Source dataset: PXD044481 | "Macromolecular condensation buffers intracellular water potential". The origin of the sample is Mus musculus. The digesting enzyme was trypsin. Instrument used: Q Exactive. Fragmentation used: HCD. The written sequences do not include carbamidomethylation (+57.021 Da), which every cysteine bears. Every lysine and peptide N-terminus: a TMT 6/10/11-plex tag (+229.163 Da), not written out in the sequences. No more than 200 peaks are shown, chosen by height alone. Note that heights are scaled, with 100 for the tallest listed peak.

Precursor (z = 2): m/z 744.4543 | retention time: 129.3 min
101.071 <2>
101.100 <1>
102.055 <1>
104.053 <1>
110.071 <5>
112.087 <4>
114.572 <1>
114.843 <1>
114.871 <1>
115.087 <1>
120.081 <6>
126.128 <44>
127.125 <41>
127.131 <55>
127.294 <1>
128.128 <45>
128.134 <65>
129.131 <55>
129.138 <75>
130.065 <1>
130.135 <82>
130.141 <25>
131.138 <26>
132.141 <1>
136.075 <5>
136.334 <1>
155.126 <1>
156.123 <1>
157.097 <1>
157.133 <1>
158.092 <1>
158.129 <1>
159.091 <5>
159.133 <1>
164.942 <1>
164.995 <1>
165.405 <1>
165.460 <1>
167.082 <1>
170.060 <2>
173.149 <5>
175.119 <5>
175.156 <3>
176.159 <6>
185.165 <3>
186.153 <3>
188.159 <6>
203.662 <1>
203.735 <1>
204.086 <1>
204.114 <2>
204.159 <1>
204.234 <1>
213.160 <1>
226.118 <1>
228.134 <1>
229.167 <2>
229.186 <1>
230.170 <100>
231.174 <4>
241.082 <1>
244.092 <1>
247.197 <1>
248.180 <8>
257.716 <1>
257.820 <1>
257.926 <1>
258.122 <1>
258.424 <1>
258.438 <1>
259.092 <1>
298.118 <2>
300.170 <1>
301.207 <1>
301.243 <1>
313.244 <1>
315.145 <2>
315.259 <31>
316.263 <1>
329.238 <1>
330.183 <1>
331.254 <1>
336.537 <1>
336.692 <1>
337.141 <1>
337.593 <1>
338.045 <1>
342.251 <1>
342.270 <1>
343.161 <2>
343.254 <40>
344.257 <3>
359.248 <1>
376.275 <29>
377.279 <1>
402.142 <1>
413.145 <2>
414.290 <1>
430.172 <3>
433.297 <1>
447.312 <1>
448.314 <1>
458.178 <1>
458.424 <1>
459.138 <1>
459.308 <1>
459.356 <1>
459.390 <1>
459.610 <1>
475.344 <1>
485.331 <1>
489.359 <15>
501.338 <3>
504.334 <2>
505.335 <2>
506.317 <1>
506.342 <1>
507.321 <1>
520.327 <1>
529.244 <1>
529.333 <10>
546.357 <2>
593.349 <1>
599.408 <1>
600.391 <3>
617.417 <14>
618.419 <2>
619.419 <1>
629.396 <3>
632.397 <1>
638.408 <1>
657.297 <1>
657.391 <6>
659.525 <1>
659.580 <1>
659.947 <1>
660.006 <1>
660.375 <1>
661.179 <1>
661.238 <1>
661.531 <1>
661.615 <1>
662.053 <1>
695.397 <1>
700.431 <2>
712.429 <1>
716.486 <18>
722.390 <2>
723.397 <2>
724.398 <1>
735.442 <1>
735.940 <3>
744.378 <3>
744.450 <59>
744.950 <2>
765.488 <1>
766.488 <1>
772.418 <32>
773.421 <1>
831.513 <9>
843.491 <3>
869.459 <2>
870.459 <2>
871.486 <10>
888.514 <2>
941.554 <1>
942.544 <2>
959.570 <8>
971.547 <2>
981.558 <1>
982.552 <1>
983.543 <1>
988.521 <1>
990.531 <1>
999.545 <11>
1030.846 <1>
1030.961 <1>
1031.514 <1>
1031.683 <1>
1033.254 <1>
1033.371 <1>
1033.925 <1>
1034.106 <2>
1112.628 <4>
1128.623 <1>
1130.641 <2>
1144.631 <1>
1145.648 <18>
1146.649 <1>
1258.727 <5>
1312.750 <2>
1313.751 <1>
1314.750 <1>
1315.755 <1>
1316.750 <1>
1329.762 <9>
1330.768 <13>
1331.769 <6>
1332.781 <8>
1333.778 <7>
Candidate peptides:
#1 IWQDVQLK (prob. 99%)
Chemical formula: C64[13C]8H116N14[15N]2O17
Monoisotopic mass: 1486.8913 Da
Precursor error: +1.8 ppm
Backbone bonds with an ion: 7 of 7
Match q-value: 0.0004
Protein's organism: Mus musculus
Fragment assignments:
y1 376.275
y2 489.359
y3 617.417
y4 716.486
y5 831.513
y6 959.570
y7 1145.648
b1 343.254
b2 529.333
b3 657.391
b4 772.418
b5 871.486
b6 999.545
b7 1112.628
y1-NH3 359.248
y3-H2O 599.408
y3-NH3 600.391
y6-H2O 941.554
y6-NH3 942.544
y7-NH3 1128.623
a1 315.259
a2 501.338
a3 629.396
a5 843.491
a6 971.547
p-H2O²⁺ 735.442
p-NH3²⁺ 735.940
p²⁺ 744.450
internal VQ 228.134
internal QD 244.092
internal WQ 315.145
internal QDV 343.161
internal WQD 430.172
internal WQDV 529.244
imm(Q) 101.071
imm(W) 159.091
intact tag 230.170
tag reporter 126.128
tag reporter 127.125
tag reporter 127.131
tag reporter 128.128
tag reporter 128.134
tag reporter 129.131
tag reporter 129.138
tag reporter 130.135
tag reporter 130.141
tag reporter 131.138
tag reporter M+1 132.141
intact tag M+1 231.174
a1 M+1 316.263
b1 M+1 344.257
y1 M+1 377.279
y3 M+1 618.419
y3 M+2 619.419
p²⁺ M+1 744.950
b4 M+1 773.421
y7 M+1 1146.649